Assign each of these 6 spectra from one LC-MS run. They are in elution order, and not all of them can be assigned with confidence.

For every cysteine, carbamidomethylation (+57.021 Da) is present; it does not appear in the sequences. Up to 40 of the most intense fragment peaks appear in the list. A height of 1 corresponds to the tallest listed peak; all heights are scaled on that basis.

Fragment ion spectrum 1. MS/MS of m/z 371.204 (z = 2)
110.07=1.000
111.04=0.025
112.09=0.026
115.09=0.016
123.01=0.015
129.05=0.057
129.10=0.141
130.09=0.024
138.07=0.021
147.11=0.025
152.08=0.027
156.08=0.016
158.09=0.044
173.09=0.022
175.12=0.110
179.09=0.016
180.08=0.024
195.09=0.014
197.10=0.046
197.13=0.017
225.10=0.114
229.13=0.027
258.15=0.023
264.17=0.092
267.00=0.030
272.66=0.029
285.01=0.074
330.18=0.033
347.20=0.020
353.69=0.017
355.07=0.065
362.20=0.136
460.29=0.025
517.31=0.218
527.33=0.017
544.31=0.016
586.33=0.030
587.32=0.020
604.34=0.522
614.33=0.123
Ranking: {"HSGLTAR": "very likely, 95%"}
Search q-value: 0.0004
Cleavage: one end was not made by the enzyme
Peak labels:
110.07=1.000 immonium H
111.04=0.025 ?
112.09=0.026 immonium R-NH3
115.09=0.016 ?
123.01=0.015 ?
129.05=0.057 ?
129.10=0.141 ?
130.09=0.024 ?
138.07=0.021 ?
147.11=0.025 ?
152.08=0.027 ?
156.08=0.016 ?
158.09=0.044 y1-NH3
173.09=0.022 int TA
175.12=0.110 y1
179.09=0.016 ?
180.08=0.024 ?
195.09=0.014 ?
197.10=0.046 a2
197.13=0.017 ?
225.10=0.114 b2
229.13=0.027 y2-NH3
258.15=0.023 int SGL
264.17=0.092 ?
267.00=0.030 ?
272.66=0.029 ?
285.01=0.074 ?
330.18=0.033 y3-NH3
347.20=0.020 ?
353.69=0.017 ?
355.07=0.065 ?
362.20=0.136 parent-H2O++
460.29=0.025 y4
517.31=0.218 y5
527.33=0.017 ?
544.31=0.016 ?
586.33=0.030 y6-H2O
587.32=0.020 y6-NH3
604.34=0.522 y6
614.33=0.123 ?

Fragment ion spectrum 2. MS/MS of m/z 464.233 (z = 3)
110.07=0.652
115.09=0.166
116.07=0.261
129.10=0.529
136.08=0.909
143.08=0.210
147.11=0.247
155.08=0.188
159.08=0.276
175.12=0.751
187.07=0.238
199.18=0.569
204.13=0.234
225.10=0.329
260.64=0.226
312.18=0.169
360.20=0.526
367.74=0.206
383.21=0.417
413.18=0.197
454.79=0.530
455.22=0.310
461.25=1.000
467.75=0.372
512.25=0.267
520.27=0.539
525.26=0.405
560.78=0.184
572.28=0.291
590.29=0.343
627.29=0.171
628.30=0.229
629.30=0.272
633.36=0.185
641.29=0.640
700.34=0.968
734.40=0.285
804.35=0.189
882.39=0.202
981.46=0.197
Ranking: {"QAAADAETLHAHR": "near certain, 99%"}
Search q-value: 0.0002
Cleavage: one end was not made by the enzyme
Peak labels:
110.07=0.652 immonium H
115.09=0.166 ?
116.07=0.261 ?
129.10=0.529 ?
136.08=0.909 ?
143.08=0.210 ?
147.11=0.247 ?
155.08=0.188 ?
159.08=0.276 ?
175.12=0.751 y1
187.07=0.238 ?
199.18=0.569 ?
204.13=0.234 ?
225.10=0.329 ?
260.64=0.226 y4++
312.18=0.169 y2
360.20=0.526 ?
367.74=0.206 ?
383.21=0.417 y3
413.18=0.197 ?
454.79=0.530 ?
455.22=0.310 ?
461.25=1.000 ?
467.75=0.372 y8++
512.25=0.267 ?
520.27=0.539 y4
525.26=0.405 y9++
560.78=0.184 y10++
572.28=0.291 ?
590.29=0.343 ?
627.29=0.171 ?
628.30=0.229 ?
629.30=0.272 ?
633.36=0.185 y5
641.29=0.640 ?
700.34=0.968 ?
734.40=0.285 y6
804.35=0.189 ?
882.39=0.202 ?
981.46=0.197 ?

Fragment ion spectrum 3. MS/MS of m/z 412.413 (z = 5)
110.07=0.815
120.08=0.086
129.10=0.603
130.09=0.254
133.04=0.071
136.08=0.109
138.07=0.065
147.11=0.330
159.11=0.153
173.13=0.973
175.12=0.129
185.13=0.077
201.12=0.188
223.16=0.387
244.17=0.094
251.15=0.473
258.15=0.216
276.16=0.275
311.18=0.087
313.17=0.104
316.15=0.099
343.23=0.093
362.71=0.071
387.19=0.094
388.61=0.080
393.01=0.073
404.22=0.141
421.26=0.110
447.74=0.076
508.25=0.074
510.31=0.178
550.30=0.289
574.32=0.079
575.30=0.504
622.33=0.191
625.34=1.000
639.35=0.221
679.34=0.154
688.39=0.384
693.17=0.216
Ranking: {"KLTAPNHIECPQCHKPK": "toss-up, 60%"}
Peak labels:
110.07=0.815 immonium H
120.08=0.086 ?
129.10=0.603 y1-H2O
130.09=0.254 y1-NH3
133.04=0.071 immonium C(cam)
136.08=0.109 ?
138.07=0.065 ?
147.11=0.330 y1
159.11=0.153 ?
173.13=0.973 ?
175.12=0.129 ?
185.13=0.077 ?
201.12=0.188 ?
223.16=0.387 ?
244.17=0.094 y2
251.15=0.473 ?
258.15=0.216 ?
276.16=0.275 ?
311.18=0.087 ?
313.17=0.104 ?
316.15=0.099 ?
343.23=0.093 b3
362.71=0.071 ?
387.19=0.094 ?
388.61=0.080 ?
393.01=0.073 ?
404.22=0.141 ?
421.26=0.110 ?
447.74=0.076 y7++
508.25=0.074 ?
510.31=0.178 ?
550.30=0.289 ?
574.32=0.079 ?
575.30=0.504 ?
622.33=0.191 ?
625.34=1.000 ?
639.35=0.221 ?
679.34=0.154 ?
688.39=0.384 ?
693.17=0.216 ?

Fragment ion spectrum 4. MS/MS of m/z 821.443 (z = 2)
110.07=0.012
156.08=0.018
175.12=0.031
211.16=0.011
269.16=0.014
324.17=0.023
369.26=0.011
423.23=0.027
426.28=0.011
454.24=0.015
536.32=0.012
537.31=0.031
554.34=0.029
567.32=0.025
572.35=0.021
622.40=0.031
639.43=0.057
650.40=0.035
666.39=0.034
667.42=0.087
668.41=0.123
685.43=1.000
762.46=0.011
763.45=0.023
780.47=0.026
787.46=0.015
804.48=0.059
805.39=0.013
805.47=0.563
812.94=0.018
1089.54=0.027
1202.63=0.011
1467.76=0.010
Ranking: {"SVHVIPRPHSEVER": "likely, 80%"}
Peak labels:
110.07=0.012 immonium H
156.08=0.018 ?
175.12=0.031 y1
211.16=0.011 ?
269.16=0.014 ?
324.17=0.023 b3
369.26=0.011 ?
423.23=0.027 b4
426.28=0.011 ?
454.24=0.015 ?
536.32=0.012 b5
537.31=0.031 ?
554.34=0.029 ?
567.32=0.025 ?
572.35=0.021 ?
622.40=0.031 ?
639.43=0.057 ?
650.40=0.035 ?
666.39=0.034 ?
667.42=0.087 ?
668.41=0.123 ?
685.43=1.000 ?
762.46=0.011 ?
763.45=0.023 ?
780.47=0.026 ?
787.46=0.015 ?
804.48=0.059 ?
805.39=0.013 ?
805.47=0.563 ?
812.94=0.018 parent-NH3++
1089.54=0.027 y9-NH3
1202.63=0.011 y10-NH3
1467.76=0.010 b13

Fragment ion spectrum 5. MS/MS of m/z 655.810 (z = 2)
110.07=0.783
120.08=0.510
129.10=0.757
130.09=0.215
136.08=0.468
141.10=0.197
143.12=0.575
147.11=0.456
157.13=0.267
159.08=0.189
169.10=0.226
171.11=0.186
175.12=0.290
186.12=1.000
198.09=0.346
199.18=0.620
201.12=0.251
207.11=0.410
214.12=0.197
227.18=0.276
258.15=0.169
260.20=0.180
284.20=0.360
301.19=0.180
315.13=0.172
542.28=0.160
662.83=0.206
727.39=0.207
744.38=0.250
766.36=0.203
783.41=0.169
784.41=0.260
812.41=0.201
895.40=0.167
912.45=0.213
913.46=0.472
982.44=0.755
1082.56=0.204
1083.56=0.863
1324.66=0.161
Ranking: {"GTGISEDFDIEK": "very likely, 90%"}
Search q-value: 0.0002
Cleavage: one end was not made by the enzyme
Peak labels:
110.07=0.783 ?
120.08=0.510 immonium F
129.10=0.757 y1-H2O
130.09=0.215 y1-NH3
136.08=0.468 ?
141.10=0.197 ?
143.12=0.575 ?
147.11=0.456 y1
157.13=0.267 ?
159.08=0.189 b2
169.10=0.226 ?
171.11=0.186 ?
175.12=0.290 ?
186.12=1.000 ?
198.09=0.346 b3-H2O
199.18=0.620 ?
201.12=0.251 ?
207.11=0.410 ?
214.12=0.197 ?
227.18=0.276 ?
258.15=0.169 y2-H2O
260.20=0.180 ?
284.20=0.360 ?
301.19=0.180 ?
315.13=0.172 ?
542.28=0.160 ?
662.83=0.206 ?
727.39=0.207 ?
744.38=0.250 ?
766.36=0.203 y6
783.41=0.169 ?
784.41=0.260 ?
812.41=0.201 ?
895.40=0.167 y7
912.45=0.213 ?
913.46=0.472 ?
982.44=0.755 y8
1082.56=0.204 ?
1083.56=0.863 ?
1324.66=0.161 ?

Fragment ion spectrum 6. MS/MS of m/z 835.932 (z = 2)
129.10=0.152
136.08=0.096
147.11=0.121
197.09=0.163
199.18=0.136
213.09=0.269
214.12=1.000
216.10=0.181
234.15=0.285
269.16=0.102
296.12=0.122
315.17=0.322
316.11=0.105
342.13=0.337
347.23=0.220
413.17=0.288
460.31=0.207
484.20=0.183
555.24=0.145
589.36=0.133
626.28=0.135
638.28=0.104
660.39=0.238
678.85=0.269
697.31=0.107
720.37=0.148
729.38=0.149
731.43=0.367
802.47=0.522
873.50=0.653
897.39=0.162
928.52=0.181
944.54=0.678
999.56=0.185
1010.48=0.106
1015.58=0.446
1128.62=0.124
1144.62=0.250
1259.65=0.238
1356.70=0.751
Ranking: {"VNTPDEAAAAAAEILSK": "near certain, 99%"}
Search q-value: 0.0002
Cleavage: one end was not made by the enzyme
Peak labels:
129.10=0.152 y1-H2O
136.08=0.096 ?
147.11=0.121 y1
197.09=0.163 b2-NH3
199.18=0.136 ?
213.09=0.269 int PD
214.12=1.000 b2
216.10=0.181 int NT
234.15=0.285 y2
269.16=0.102 ?
296.12=0.122 ?
315.17=0.322 b3
316.11=0.105 int DEA
342.13=0.337 int PDE
347.23=0.220 y3
413.17=0.288 int PDEA
460.31=0.207 y4
484.20=0.183 int PDEAA
555.24=0.145 int PDEAAA
589.36=0.133 y5
626.28=0.135 ?
638.28=0.104 b6-H2O
660.39=0.238 y6
678.85=0.269 y14++
697.31=0.107 ?
720.37=0.148 y15-H2O++
729.38=0.149 y15++
731.43=0.367 y7
802.47=0.522 y8
873.50=0.653 y9
897.39=0.162 ?
928.52=0.181 ?
944.54=0.678 y10
999.56=0.185 ?
1010.48=0.106 ?
1015.58=0.446 y11
1128.62=0.124 ?
1144.62=0.250 y12
1259.65=0.238 y13
1356.70=0.751 y14

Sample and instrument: Enzyme: trypsin. The fragmentation method was HCD, and the measurements were made on Orbitrap Exploris 480.